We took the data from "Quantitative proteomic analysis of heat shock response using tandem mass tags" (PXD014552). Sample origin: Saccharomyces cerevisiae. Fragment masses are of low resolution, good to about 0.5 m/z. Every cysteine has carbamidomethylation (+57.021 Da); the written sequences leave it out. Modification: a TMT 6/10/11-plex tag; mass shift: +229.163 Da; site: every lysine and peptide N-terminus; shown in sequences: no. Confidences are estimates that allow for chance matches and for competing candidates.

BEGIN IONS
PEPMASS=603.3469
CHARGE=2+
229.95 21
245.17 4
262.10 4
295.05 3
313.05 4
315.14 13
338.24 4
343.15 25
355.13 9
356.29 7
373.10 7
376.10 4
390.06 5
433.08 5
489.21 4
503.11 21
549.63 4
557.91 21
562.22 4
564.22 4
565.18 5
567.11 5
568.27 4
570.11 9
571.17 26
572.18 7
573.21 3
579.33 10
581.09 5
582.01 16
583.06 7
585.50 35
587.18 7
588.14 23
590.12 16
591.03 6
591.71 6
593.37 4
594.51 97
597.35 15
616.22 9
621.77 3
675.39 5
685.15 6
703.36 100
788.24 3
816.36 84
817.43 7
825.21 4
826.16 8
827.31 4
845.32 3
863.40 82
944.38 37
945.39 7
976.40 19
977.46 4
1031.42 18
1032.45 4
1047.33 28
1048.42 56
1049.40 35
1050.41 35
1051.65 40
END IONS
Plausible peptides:
1) LCSLIQSR 99%
Theoretical neutral mass: 1204.6801 Da
Mass error: -0.7 ppm
Share of listed intensity explained: 51%
Bonds covered: 6 of 7
Protein: ISWI one complex protein 3 (IOC3, P43596)
Species: Saccharomyces cerevisiae
Precursor neutral mass: 1204.679 Da
Residues whose order the peaks leave open: none
Annotation: 262.10 is y2 | 315.14 is a1 | 343.15 is b1 | 373.10 is y3-NH3 | 390.06 is y3 | 503.11 is b2 or y4 | 562.22 is a3 | 590.12 is b3 | 591.03 is b3 M+1 | 594.51 is p-H2O++ | 616.22 is y5 | 703.36 is y6 | 816.36 is b5 | 817.43 is b5 M+1 | 845.32 is y7-H2O | 863.40 is y7 | 944.38 is b6 | 945.39 is b6 M+1 | 1031.42 is b7 | 1032.45 is b7 M+1